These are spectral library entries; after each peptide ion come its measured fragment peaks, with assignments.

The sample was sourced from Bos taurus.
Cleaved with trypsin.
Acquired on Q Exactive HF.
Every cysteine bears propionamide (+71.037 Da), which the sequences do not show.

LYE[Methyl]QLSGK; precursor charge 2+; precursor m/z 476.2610
70.066 0.05, 72.081 0.12, 84.045 0.03 [Q-NH3 immonium], 84.081 0.04 [K-NH3 immonium], 86.097 1.00 [L/I immonium],
87.056 0.02, 101.071 0.03 [Q immonium], 116.070 0.10, 120.081 0.05, 129.102 0.09 [y1-H2O],
136.076 0.58 [Y immonium], 147.113 0.03 [y1], 171.149 0.07, 175.119 0.04, 186.124 0.04 [y2-H2O],
204.134 0.07 [y2], 212.963 0.07, 212.984 0.03, 234.143 0.05, 246.112 0.05,
249.160 0.58 [a2], 272.124 0.08 [int E[Methyl]Q], 274.106 0.04, 277.153 0.13 [b2], 279.132 0.03,
291.166 0.20 [y3], 303.567 0.03, 329.182 0.04 [y6-H2O(2+)], 382.673 0.02, 385.209 0.03 [int E[Methyl]QL],
404.251 0.12 [y4], 440.752 0.03, 478.228 0.03, 514.297 0.03 [y5-H2O], 532.308 0.08 [y5],
643.339 0.06 [b5-H2O], 657.359 0.05 [y6-H2O], 661.348 0.04, 675.367 0.33 [y6], 838.431 0.11 [y7]
Probability correct: 0.90